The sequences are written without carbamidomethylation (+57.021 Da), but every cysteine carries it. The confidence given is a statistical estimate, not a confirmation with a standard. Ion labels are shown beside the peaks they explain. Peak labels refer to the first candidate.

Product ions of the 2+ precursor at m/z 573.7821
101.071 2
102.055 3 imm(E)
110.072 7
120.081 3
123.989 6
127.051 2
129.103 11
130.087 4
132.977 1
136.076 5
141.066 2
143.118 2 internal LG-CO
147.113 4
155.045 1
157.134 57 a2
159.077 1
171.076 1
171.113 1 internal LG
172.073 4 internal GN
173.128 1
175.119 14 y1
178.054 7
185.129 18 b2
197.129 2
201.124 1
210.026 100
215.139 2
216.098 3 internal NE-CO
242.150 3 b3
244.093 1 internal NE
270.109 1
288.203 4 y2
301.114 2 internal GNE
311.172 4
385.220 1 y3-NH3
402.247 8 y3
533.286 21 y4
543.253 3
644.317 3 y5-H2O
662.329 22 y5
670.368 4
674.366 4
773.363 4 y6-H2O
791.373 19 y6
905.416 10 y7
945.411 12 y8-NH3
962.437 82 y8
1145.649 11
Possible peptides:
- ALGNEEMNLR, near certain
Modified residues: none
Calculated mass: 1145.5499 Da
Precursor error: -0.2 ppm
Share of listed intensity explained: 60%
Backbone bonds with an ion: 8 of 9
Source protein: Paraflagellar rod protein (Tb03.5L5.480, Q580U4)
Observed mass: 1145.550 Da
Order not shown by the fragments: A1-L2

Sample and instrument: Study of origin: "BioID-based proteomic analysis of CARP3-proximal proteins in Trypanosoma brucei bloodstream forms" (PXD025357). This sample is of Trypanosoma brucei origin. For digestion, trypsin was used. MS/MS acquired on Q Exactive. Fragments with a clear isotope pattern were recalculated as singly charged ions.